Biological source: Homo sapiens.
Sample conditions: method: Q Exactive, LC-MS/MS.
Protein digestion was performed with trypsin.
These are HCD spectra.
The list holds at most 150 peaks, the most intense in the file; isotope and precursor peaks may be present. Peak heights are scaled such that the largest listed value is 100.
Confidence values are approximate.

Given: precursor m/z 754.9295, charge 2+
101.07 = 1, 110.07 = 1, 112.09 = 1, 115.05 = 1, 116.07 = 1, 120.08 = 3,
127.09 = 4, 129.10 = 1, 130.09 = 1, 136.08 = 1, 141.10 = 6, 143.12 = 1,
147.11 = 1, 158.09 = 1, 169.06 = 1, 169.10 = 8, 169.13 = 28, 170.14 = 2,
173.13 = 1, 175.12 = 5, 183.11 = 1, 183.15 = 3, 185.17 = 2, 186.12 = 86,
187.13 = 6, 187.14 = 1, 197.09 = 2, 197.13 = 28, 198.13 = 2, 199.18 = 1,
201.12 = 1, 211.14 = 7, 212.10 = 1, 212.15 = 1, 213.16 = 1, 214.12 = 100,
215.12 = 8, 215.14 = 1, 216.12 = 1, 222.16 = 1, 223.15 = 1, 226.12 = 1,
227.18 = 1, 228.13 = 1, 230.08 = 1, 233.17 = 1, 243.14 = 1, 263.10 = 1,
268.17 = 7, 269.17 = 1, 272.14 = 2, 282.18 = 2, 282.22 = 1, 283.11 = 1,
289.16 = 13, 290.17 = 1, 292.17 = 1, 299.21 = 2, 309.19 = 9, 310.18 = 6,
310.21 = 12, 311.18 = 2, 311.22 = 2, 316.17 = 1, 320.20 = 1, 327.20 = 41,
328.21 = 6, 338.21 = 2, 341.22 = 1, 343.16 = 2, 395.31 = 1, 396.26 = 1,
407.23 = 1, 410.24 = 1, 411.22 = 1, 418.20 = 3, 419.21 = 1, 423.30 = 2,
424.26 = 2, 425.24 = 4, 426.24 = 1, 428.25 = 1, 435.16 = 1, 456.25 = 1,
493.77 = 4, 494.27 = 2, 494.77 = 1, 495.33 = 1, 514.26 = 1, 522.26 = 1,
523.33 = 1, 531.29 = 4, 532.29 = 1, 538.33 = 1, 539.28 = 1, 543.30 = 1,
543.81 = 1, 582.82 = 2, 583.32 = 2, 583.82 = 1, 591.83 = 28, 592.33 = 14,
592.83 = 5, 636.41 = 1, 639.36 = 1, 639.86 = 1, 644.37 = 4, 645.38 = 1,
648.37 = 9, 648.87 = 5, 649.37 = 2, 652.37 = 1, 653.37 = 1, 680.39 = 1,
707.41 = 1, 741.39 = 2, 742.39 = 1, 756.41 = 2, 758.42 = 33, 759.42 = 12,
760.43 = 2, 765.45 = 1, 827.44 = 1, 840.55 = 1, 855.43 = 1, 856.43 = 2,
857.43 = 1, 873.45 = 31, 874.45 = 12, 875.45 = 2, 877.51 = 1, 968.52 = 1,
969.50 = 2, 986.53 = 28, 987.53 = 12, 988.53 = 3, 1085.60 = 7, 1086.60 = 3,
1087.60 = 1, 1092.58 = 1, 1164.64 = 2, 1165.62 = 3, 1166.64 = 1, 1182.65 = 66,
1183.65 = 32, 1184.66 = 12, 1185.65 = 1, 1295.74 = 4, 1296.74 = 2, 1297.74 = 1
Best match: NVLPVLN[Deamidated]NLLENR - 0.99
Modifications: deamidation on N7
Formula: C66H113N19O21
Matched intensity: 92%
Backbone bonds with an ion: 11 of 12
Protein: von Willebrand factor A domain-containing protein 8 (VWA8, A3KMH1)
Residues: 184-196
Taxon: Homo sapiens
Marked peaks: 112.09 is imm R-NH3 | 158.09 is y1-NH3 | 169.13 is int PV-CO | 170.14 is int PV-CO M+1 | 175.12 is y1 | 183.15 is int LP-CO | 185.17 is int VL-CO | 186.12 is a2 | 187.13 is a2 M+1 | 197.09 is b2-NH3 | 197.13 is int PV | 198.13 is int PV M+1 | 199.18 is int LL-CO | 211.14 is int LP | 212.15 is int LP M+1 | 213.16 is int VL | 214.12 is b2 | 215.12 is b2 M+1 | 215.14 is int LE-CO | 216.12 is b2 M+2 | 227.18 is int LL | 228.13 is int NL | 230.08 is int N[Deamidated]N | 243.14 is int LE | 272.14 is y2-NH3 | 289.16 is y2 | 290.17 is y2 M+1 | 299.21 is a3 | 309.19 is b3-H2O | 310.18 is b3-NH3 | 310.21 is int VLP | 311.22 is int VLP M+1 | 327.20 is b3 | 328.21 is b3 M+1 | 341.22 is int NLL | 343.16 is int LN[Deamidated]N | 396.26 is a4 | 407.23 is b4-NH3 | 418.20 is y3 | 419.21 is y3 M+1 | 423.30 is int LPVL | 424.26 is b4 | 425.24 is int PVLN[Deamidated] | 426.24 is int PVLN[Deamidated] M+1 | 456.25 is int LN[Deamidated]NL | 493.77 is y8^2+ | 494.27 is y8^2+ M+1 | 494.77 is y8^2+ M+2 | 495.33 is a5 | 514.26 is y4-NH3 | 523.33 is b5 | 531.29 is y4 | 532.29 is y4 M+1 | 539.28 is int PVLN[Deamidated]N | 543.30 is y9^2+ | 543.81 is y9^2+ M+1 | 582.82 is y10-H2O^2+ | 583.32 is y10-NH3^2+ | 583.82 is y10-NH3^2+ M+1 | 591.83 is y10^2+ | 592.33 is y10^2+ M+1 | 592.83 is y10^2+ M+2 | 636.41 is b6 | 639.36 is y11-H2O^2+ | 639.86 is y11-H2O^2+ M+1 | 644.37 is y5 | 645.38 is y5 M+1 | 648.37 is y11^2+ | 648.87 is y11^2+ M+1 | 649.37 is y11^2+ M+2 | 652.37 is int PVLN[Deamidated]NL | 741.39 is y6-NH3 | 742.39 is y6-NH3 M+1 | 758.42 is y6 | 759.42 is y6 M+1 | 760.43 is y6 M+2 | 855.43 is y7-H2O | 856.43 is y7-NH3 | 857.43 is y7-NH3 M+1 | 873.45 is y7 | 874.45 is y7 M+1 | 875.45 is y7 M+2 | 968.52 is y8-H2O | 969.50 is y8-NH3 | 986.53 is y8 | 987.53 is y8 M+1 | 988.53 is y8 M+2 | 1085.60 is y9 | 1086.60 is y9 M+1 | 1087.60 is y9 M+2 | 1164.64 is y10-H2O | 1165.62 is y10-NH3 | 1166.64 is y10-NH3 M+1 | 1182.65 is y10 | 1183.65 is y10 M+1 | 1184.66 is y10 M+2 | 1295.74 is y11 | 1296.74 is y11 M+1 | 1297.74 is y11 M+2